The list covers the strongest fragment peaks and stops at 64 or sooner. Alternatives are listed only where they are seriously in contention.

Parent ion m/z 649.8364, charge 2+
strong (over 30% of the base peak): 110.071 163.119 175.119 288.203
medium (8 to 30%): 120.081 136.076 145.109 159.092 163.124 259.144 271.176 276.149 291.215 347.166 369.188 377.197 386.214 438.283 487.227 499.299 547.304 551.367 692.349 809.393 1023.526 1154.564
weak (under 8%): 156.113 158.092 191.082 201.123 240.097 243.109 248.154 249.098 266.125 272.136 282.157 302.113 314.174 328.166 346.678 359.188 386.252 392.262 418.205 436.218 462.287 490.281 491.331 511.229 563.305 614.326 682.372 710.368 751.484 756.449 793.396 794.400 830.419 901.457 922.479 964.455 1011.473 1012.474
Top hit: [iTRAQ4plex]-MTLGYWDIR
Certainty: 99%
Theoretical neutral mass: 1297.6611 Da
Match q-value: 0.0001
Interpreted peaks: {"136.076": "imm Y", "145.109": "intact tag", "158.092": "y1-NH3", "159.092": "imm W", "175.119": "y1", "248.154": "a1", "271.176": "y2-NH3", "276.149": "b1", "288.203": "y2", "302.113": "int WD", "359.188": "b2-H2O", "377.197": "b2", "462.287": "a3", "490.281": "b3", "547.304": "b4", "682.372": "a5", "692.349": "b5-H2O", "710.368": "b5", "809.393": "y6", "922.479": "y7", "1011.473": "b7", "1012.474": "b7 isotope", "1023.526": "y8"}

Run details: Source organism: Mus musculus. Experimental condition: material: sperm; itraq mix: Cmtm4 knockout and wild type. The proteins underwent trypsin digestion. The mass spectrometer was Q Exactive.